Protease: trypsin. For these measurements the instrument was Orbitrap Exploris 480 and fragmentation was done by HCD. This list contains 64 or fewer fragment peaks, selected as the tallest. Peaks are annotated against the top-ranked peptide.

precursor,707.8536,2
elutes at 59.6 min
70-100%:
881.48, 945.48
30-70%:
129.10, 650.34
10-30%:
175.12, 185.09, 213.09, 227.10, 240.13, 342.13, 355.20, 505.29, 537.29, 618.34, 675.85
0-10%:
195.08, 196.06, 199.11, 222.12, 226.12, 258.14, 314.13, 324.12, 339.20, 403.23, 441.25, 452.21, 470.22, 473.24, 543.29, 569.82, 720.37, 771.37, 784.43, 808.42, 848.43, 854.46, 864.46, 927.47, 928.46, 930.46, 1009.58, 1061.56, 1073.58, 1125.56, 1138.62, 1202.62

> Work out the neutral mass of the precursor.
First m/z − 1.00728, then × 2: 1413.693 Da.

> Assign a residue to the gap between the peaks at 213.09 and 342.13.
The spacing of 129.04 matches glutamate (E), whose residue mass is 129.04.

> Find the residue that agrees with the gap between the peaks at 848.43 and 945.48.
The distance between the peaks is 97.05, which fits the residue mass of proline (P), 97.05.

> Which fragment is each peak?
y1 175.12, y3 403.23, y6 720.37, y7 848.43, y8 945.48, y8(2+) 473.24, y9 1073.58, y9(2+) 537.29, y10 1202.62, y11(2+) 650.34, b2 213.09, b3 342.13, b4 470.22, b7 808.42, b10 1125.56, y5-CH4SO 543.29, y7-CH4SO 784.43, y8-CH4SO 881.48, y8-H2O 927.47, y8-NH3 928.46, y8-CH4SO(2+) 441.25, y9-CH4SO 1009.58, y9-CH4SO(2+) 505.29, y10-CH4SO 1138.62, y11-CH4SO(2+) 618.34, b2-H2O 195.08, b3-H2O 324.12, b4-H2O 452.21, b10-CH4SO 1061.56, a2 185.09, a3 314.13, prec-CH4SO(2+) 675.85, int PE-CO 199.11, int PQ 226.12, int PE 227.10, int EK-H2O 240.13, int EK 258.14, int PQL 339.20, int PEK 355.20

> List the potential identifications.
DPEKPQLGM[Oxidation]IDR (confidence 0.99)

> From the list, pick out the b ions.
b2, b3, b4, b7 and b10.

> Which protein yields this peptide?
Poly [ADP-ribose] polymerase 1 (PARP1, P09874), residues 145 to 156.

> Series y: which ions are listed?
y1, y3, y6, y7, y8, y9, y10 and y11.

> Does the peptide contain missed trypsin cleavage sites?
Missed cleavages: none.